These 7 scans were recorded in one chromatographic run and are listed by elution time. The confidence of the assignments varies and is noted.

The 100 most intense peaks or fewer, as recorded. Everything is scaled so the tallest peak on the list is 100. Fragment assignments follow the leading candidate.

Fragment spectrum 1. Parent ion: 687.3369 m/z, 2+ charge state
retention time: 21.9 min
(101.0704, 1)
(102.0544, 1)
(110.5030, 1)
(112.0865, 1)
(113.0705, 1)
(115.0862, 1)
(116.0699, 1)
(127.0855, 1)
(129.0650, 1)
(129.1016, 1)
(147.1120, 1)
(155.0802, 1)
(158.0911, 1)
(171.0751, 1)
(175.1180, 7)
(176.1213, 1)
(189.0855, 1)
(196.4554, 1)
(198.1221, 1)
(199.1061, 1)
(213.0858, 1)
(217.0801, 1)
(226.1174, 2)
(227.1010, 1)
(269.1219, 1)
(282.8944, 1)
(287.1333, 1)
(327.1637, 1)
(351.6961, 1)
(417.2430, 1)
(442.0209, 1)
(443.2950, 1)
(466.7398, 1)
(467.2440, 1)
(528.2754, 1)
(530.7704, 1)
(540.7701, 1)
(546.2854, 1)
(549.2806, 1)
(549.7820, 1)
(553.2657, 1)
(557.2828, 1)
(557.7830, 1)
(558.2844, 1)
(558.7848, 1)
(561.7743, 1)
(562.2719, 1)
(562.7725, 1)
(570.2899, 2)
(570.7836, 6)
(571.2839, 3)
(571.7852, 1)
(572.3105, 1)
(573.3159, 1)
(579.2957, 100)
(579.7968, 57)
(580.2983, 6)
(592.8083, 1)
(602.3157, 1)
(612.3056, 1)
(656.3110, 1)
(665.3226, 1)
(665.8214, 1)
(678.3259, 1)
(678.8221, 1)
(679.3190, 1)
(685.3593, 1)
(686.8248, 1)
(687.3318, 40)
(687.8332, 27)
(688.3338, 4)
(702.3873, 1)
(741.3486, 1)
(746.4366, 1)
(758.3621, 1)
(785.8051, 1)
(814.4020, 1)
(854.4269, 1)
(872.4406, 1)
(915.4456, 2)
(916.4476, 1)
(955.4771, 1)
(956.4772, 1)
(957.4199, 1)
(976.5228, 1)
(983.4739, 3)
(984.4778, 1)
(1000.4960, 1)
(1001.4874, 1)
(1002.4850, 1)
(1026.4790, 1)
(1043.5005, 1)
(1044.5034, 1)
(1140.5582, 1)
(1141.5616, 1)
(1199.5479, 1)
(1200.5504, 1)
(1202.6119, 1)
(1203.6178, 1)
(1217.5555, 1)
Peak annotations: 175.1180 [y1] | 417.2430 [y3] | 546.2854 [y4] | 702.3873 [y5] | 351.6961 [y5++] | 466.7398 [y7++] | 530.7704 [y8++] | 579.2957 [y9++] | 217.0801 [b2] | 957.4199 [b8] | 1199.5479 [b10] | 158.0911 [y1-NH3] | 287.1333 [y2-NH3] | 528.2754 [y4-H2O] | 685.3593 [y5-NH3] | 814.4020 [y6-NH3] | 915.4456 [y7-NH3] | 1043.5005 [y8-NH3] | 1140.5582 [y9-NH3] | 570.2899 [y9-H2O++] | 570.7836 [y9-NH3++] | 189.0855 [a2] | 678.3259 [prec-H2O++] | 678.8221 [prec-NH3++] | 687.3318 [prec++] | 198.1221 [internal PQ-CO] | 213.0858 [internal DP] | 226.1174 [internal PQ] | 327.1637 [internal PQT] | 612.3056 [internal PQTER] | 741.3486 [internal PQTERE] | 101.0704 [Imm-Q] | 102.0544 [Imm-E] | 112.0865 [Imm-R-NH3] | 176.1213 [y1 iso1] | 467.2440 [y7++ iso1] | 571.2839 [y9-NH3++ iso1] | 571.7852 [y9-NH3++ iso2] | 579.7968 [y9++ iso1] | 580.2983 [y9++ iso2] | 679.3190 [prec-NH3++ iso1] | 687.8332 [prec++ iso1] | 688.3338 [prec++ iso2] | 916.4476 [y7-NH3 iso1] | 1044.5034 [y8-NH3 iso1] | 1141.5616 [y9-NH3 iso1] | 1200.5504 [b10 iso1]
Shortlist: {"TDPQTERELER": "strong, 90%"}
Modified residues: none | Monoisotopic mass: 1372.6583 Da | Error: +0.7 ppm | From protein: Periplakin (PPL, A0A671V0I1) | Precursor neutral mass: 1372.659 Da

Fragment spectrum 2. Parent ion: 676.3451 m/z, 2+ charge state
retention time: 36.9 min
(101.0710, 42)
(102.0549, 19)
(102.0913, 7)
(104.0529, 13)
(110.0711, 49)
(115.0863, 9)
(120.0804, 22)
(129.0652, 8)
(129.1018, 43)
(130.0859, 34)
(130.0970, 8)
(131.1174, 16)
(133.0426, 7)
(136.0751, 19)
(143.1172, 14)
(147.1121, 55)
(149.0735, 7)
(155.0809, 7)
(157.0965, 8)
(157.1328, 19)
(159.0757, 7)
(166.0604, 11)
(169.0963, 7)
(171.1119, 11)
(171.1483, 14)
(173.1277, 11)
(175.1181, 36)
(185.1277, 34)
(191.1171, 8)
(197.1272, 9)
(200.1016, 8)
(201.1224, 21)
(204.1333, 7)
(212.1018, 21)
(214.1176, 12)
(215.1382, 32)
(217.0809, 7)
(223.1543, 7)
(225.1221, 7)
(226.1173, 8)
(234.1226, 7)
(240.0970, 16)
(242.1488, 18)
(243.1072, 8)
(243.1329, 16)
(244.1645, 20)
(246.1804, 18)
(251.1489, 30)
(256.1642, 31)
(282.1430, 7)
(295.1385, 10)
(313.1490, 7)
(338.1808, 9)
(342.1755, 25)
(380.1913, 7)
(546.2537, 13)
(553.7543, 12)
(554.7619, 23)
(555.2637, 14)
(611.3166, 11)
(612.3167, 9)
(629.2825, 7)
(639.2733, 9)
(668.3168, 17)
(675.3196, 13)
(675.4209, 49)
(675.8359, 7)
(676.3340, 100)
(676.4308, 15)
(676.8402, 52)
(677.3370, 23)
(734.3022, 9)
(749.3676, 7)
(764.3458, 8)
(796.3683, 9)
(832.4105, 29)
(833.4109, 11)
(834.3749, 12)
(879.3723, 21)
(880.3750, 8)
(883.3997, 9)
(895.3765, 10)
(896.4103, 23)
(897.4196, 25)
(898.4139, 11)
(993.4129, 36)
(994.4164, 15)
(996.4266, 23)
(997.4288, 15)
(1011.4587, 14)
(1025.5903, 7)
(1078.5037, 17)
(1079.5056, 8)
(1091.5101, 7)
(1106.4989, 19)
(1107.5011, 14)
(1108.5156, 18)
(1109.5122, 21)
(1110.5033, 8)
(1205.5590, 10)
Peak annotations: 147.1121 [y1] | 246.1804 [y2] | 764.3458 [b7] | 879.3723 [b8] | 993.4129 [b9] | 1106.4989 [b10] | 553.7543 [b10++] | 1205.5590 [b11] | 129.1018 [y1-H2O] | 130.0859 [y1-NH3] | 1078.5037 [a10] | 120.0804 [Imm-F] | 133.0426 [Imm-C(cam)] | 880.3750 [b8 iso1] | 994.4164 [b9 iso1] | 1079.5056 [a10 iso1] | 1107.5011 [b10 iso1]
Shortlist: {"RFVSGGC[Carbamidomethyl]DNLVK": "strong, 90%"}
Modified residues: carbamidomethylation on C7 | Monoisotopic mass: 1350.6714 Da | Error: +3.1 ppm | From protein: Protein SEC13 homolog (SEC13, A0A671U550) | Precursor neutral mass: 1350.676 Da

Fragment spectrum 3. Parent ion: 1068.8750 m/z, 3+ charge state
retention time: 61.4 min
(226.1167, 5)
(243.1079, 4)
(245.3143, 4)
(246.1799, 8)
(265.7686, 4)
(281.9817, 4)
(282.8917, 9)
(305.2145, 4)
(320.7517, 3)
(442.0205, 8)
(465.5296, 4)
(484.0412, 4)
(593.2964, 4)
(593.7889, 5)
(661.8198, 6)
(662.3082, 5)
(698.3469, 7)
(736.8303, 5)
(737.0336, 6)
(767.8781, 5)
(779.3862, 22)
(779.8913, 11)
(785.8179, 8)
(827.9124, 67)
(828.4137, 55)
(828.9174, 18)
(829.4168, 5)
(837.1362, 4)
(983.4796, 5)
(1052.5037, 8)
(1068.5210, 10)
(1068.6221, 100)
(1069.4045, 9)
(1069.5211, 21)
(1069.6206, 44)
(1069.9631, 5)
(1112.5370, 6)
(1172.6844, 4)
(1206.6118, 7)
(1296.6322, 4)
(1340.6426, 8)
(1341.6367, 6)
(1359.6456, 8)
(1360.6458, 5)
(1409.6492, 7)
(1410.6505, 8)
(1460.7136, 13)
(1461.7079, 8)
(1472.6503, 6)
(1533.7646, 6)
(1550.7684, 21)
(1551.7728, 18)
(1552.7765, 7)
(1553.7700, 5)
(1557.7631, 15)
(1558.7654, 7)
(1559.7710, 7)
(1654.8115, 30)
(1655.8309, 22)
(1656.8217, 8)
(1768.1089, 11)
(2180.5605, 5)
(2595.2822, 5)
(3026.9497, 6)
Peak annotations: 246.1799 [y2] | 1460.7136 [y13] | 1557.7631 [y14] | 779.3862 [y14++] | 1654.8115 [y15] | 827.9124 [y15++] | 698.3469 [b7] | 983.4796 [b10] | 1340.6426 [b13] | 1550.7684 [b15] | 661.8198 [b13-H2O++] | 662.3082 [b13-NH3++] | 779.8913 [y14++ iso1] | 828.4137 [y15++ iso1] | 828.9174 [y15++ iso2] | 829.4168 [y15++ iso3] | 1341.6367 [b13 iso1] | 1461.7079 [y13 iso1] | 1551.7728 [b15 iso1] | 1552.7765 [b15 iso2] | 1553.7700 [b15 iso3] | 1558.7654 [y14 iso1] | 1559.7710 [y14 iso2]
Shortlist: {"KPADANTPSTQQTPLPPPSSQTQLTQEDVK": "weak, 60%"}
Precursor neutral mass: 3203.603 Da

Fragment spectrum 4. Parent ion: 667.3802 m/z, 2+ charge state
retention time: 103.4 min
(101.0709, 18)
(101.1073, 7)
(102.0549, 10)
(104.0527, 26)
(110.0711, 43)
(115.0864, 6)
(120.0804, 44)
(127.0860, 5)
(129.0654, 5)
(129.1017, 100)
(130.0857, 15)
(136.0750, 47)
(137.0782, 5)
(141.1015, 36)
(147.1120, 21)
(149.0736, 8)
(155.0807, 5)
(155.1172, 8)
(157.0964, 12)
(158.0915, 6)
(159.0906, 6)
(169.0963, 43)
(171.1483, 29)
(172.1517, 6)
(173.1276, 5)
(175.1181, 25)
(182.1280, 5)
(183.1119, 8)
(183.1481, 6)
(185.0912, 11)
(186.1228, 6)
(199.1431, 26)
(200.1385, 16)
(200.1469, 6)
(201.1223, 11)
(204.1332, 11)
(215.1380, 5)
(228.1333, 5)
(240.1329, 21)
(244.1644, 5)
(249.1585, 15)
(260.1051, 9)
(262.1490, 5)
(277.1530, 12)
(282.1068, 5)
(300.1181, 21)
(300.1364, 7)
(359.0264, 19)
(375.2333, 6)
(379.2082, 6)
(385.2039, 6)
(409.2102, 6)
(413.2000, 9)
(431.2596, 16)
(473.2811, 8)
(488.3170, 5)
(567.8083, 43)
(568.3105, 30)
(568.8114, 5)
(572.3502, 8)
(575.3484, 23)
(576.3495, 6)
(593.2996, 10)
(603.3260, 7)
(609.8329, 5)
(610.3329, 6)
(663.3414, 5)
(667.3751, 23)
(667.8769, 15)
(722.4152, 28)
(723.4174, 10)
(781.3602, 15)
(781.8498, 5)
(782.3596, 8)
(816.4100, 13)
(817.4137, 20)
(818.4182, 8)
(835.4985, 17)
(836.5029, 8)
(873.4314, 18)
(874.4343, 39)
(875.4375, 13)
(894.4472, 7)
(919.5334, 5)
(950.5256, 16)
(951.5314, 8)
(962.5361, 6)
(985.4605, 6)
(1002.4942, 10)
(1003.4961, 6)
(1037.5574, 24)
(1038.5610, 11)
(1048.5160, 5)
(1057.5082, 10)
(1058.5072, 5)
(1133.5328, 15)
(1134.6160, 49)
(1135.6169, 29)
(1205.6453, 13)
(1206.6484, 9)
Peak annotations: 175.1181 [y1] | 262.1490 [y2] | 375.2333 [y3] | 488.3170 [y4] | 575.3484 [y5] | 722.4152 [y6] | 835.4985 [y7] | 950.5256 [y8] | 1037.5574 [y9] | 1134.6160 [y10] | 567.8083 [y10++] | 1205.6453 [y11] | 603.3260 [y11++] | 200.1385 [b2] | 158.0915 [y1-NH3] | 182.1280 [b2-H2O] | 183.1119 [b2-NH3] | 101.1073 [a1] | 667.3751 [prec++] | 282.1068 [internal PSD-H2O] | 300.1181 [internal PSD] | 413.2000 [internal PSDL] | 120.0804 [Imm-F] | 568.3105 [y10++ iso1] | 568.8114 [y10++ iso2] | 576.3495 [y5 iso1] | 667.8769 [prec++ iso1] | 723.4174 [y6 iso1] | 836.5029 [y7 iso1] | 951.5314 [y8 iso1] | 1038.5610 [y9 iso1] | 1135.6169 [y10 iso1] | 1206.6484 [y11 iso1]
Shortlist: {"KAPSDLFSIISR": "very strong, 99%"}
Modified residues: none | Monoisotopic mass: 1332.7402 Da | Error: +4.3 ppm | Precursor neutral mass: 1332.746 Da

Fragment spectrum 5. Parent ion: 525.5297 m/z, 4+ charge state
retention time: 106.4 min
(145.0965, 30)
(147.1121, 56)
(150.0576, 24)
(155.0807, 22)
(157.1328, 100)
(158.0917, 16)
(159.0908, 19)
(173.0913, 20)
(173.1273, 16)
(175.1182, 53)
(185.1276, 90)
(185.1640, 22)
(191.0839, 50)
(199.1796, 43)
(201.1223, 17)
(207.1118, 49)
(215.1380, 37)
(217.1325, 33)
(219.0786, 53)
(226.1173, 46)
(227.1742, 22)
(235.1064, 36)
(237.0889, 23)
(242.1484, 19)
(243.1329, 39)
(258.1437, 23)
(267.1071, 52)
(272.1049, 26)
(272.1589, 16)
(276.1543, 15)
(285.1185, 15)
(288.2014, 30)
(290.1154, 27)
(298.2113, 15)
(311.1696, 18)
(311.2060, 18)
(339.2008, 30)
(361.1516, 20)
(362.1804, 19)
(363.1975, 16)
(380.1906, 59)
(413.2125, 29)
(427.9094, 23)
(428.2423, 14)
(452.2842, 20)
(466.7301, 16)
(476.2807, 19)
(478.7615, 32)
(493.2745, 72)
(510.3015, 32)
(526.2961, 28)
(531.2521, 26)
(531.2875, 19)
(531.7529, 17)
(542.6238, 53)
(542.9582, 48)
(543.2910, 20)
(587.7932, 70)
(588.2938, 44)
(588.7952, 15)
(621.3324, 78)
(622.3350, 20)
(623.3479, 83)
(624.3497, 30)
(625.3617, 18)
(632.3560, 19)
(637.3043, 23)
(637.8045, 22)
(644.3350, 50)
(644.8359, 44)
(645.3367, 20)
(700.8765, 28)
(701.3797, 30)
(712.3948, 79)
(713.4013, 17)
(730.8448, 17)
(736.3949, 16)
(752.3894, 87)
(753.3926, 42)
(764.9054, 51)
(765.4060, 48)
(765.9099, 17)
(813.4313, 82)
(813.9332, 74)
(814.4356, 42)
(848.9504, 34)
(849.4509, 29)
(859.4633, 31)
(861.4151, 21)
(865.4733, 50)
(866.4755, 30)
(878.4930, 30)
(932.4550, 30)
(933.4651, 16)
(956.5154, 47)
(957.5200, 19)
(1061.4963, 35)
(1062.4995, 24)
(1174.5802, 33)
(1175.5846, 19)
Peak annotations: 147.1121 [y1] | 276.1543 [y2] | 861.4151 [y6] | 932.4550 [y7] | 466.7301 [y7++] | 1061.4963 [y8] | 531.2521 [y8++] | 1174.5802 [y9] | 587.7932 [y9++] | 644.3350 [y10++] | 700.8765 [y11++] | 736.3949 [y12++] | 764.9054 [y13++] | 813.4313 [y14++] | 542.6238 [y14+++] | 848.9504 [y15++] | 185.1276 [b2] | 272.1589 [b3] | 258.1437 [y2-H2O] | 157.1328 [a2] | 226.1173 [internal APG] | 242.1484 [internal GAL] | 272.1049 [internal ASM-H2O] | 290.1154 [internal ASM] | 298.2113 [internal ALL] | 339.2008 [internal PGAL] | 361.1516 [internal ASMA] | 452.2842 [internal PGALL] | 531.7529 [y8++ iso1] | 542.9582 [y14+++ iso1] | 543.2910 [y14+++ iso2] | 588.2938 [y9++ iso1] | 588.7952 [y9++ iso2] | 644.8359 [y10++ iso1] | 645.3367 [y10++ iso2] | 701.3797 [y11++ iso1] | 765.4060 [y13++ iso1] | 765.9099 [y13++ iso2] | 813.9332 [y14++ iso1] | 814.4356 [y14++ iso2] | 849.4509 [y15++ iso1] | 933.4651 [y7 iso1] | 1062.4995 [y8 iso1] | 1175.5846 [y9 iso1]
Shortlist: {"IASMAPGALLLEAHREYEK": "very strong, 99%"}
Modified residues: none | Monoisotopic mass: 2098.0881 Da | Error: +0.8 ppm | From protein: Vacuolar protein sorting-associated protein 16 homolog (VPS16, A0A671YX13) | Precursor neutral mass: 2098.090 Da

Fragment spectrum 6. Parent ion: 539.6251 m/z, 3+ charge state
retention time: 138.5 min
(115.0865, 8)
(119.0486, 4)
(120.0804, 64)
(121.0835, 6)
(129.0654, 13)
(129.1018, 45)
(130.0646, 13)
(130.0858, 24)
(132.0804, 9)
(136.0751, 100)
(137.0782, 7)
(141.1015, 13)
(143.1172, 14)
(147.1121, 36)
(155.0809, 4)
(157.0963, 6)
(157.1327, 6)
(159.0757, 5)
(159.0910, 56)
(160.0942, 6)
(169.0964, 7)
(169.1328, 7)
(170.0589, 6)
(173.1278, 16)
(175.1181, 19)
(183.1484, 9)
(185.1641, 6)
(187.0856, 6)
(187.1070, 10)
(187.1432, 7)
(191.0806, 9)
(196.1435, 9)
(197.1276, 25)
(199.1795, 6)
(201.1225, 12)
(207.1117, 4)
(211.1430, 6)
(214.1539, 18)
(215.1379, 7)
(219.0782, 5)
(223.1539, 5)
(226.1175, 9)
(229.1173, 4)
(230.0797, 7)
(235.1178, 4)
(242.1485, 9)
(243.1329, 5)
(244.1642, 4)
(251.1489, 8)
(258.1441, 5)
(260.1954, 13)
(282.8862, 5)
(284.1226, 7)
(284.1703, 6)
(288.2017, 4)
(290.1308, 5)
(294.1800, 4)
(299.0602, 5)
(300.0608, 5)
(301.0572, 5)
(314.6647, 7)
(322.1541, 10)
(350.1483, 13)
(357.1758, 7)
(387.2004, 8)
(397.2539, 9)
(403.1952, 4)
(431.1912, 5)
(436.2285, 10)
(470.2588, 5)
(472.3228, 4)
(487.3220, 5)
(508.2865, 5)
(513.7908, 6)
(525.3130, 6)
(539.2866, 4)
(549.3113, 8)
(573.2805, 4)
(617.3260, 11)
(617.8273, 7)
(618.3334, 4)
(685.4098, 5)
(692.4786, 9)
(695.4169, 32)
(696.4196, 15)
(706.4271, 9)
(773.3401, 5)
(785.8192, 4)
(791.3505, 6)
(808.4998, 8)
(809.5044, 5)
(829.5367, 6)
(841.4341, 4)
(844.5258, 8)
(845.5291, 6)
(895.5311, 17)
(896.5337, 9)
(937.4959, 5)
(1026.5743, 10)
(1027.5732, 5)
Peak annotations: 147.1121 [y1] | 260.1954 [y2] | 397.2539 [y3] | 525.3130 [y4] | 695.4169 [y6] | 808.4998 [y7] | 895.5311 [y8] | 1026.5743 [y9] | 513.7908 [y9++] | 242.1485 [b2] | 129.1018 [y1-H2O] | 130.0858 [y1-NH3] | 508.2865 [y4-NH3] | 387.2004 [b3-H2O] | 573.2805 [b4-H2O] | 791.3505 [b6-H2O] | 214.1539 [a2] | 258.1441 [internal SLG] | 436.2285 [internal GLQH] | 136.0751 [Imm-Y] | 159.0910 [Imm-W] | 137.0782 [Imm-Y iso1] | 160.0942 [Imm-W iso1] | 696.4196 [y6 iso1] | 809.5044 [y7 iso1] | 896.5337 [y8 iso1] | 1027.5732 [y9 iso1]
Shortlist: {"QIYWMSLGLQHIK": "very strong, 99%"}
Modified residues: none | Monoisotopic mass: 1615.8545 Da | Error: -0.6 ppm | From protein: Neural cell adhesion molecule L1-like protein (LOC115585484, A0A671VY04) | Precursor neutral mass: 1615.853 Da

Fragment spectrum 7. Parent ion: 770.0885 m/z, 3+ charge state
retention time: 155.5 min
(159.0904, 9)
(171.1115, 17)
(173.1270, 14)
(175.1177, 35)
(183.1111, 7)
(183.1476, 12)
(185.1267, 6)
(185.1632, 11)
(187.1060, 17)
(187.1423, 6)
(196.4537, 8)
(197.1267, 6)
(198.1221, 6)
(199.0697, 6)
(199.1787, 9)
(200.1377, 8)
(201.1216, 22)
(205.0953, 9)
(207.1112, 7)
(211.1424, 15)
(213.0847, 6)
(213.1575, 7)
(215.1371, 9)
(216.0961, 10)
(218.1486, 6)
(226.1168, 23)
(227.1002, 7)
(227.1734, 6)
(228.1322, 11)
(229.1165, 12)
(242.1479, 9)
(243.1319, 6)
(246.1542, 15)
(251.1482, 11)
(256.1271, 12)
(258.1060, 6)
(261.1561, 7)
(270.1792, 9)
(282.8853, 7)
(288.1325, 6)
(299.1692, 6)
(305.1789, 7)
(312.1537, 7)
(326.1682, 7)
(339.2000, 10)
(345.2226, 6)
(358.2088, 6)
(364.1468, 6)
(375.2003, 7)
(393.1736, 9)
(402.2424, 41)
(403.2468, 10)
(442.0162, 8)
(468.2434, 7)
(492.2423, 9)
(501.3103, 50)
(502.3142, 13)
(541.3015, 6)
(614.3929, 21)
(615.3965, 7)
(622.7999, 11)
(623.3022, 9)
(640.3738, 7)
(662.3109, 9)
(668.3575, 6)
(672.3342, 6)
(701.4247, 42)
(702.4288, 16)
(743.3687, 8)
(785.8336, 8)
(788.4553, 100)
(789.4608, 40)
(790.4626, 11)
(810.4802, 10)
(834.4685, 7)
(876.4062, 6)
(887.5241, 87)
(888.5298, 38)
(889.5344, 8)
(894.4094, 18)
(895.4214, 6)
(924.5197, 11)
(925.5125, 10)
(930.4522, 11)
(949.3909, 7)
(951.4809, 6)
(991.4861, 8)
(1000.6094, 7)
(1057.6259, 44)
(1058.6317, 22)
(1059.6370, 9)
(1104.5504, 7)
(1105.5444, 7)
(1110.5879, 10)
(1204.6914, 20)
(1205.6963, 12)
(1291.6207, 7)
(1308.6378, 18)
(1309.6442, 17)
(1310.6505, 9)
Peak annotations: 175.1177 [y1] | 246.1542 [y2] | 345.2226 [y3] | 402.2424 [y4] | 501.3103 [y5] | 614.3929 [y6] | 701.4247 [y7] | 788.4553 [y8] | 887.5241 [y9] | 1000.6094 [y10] | 1057.6259 [y11] | 1204.6914 [y12] | 187.1060 [b2] | 492.2423 [b5] | 894.4094 [b9] | 1104.5504 [b11] | 1308.6378 [b13] | 256.1271 [b3-H2O] | 876.4062 [b9-H2O] | 171.1115 [internal GI] | 173.1270 [internal SI-CO] | 183.1111 [internal SI-H2O] | 183.1476 [internal PL-CO] | 185.1632 [internal IV-CO] | 201.1216 [internal SI] | 205.0953 [internal FG] | 211.1424 [internal PL] | 213.0847 [internal DP] | 213.1575 [internal IV] | 228.1322 [internal GVA] | 229.1165 [internal ID] | 261.1561 [internal LF] | 270.1792 [internal GIV] | 326.1682 [internal IDP] | 358.2088 [internal PLF] | 393.1736 [internal SSFA] | 403.2468 [y4 iso1] | 502.3142 [y5 iso1] | 615.3965 [y6 iso1] | 702.4288 [y7 iso1] | 789.4608 [y8 iso1] | 790.4626 [y8 iso2] | 888.5298 [y9 iso1] | 889.5344 [y9 iso2] | 1058.6317 [y11 iso1] | 1059.6370 [y11 iso2] | 1105.5444 [b11 iso1] | 1205.6963 [y12 iso1] | 1309.6442 [b13 iso1] | 1310.6505 [b13 iso2]
Shortlist: {"VSSFASSIDPLFGIVSSLVGVAR": "very strong, 99%"}
Modified residues: none | Monoisotopic mass: 2307.2474 Da | Error: -1.6 ppm | From protein: Rapunzel 2 (rpz2, A0A671VVZ3) | Precursor neutral mass: 2307.244 Da

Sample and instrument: Species: Sparus aurata. The enzyme used for digestion was trypsin. The mass spectrometer was Q Exactive.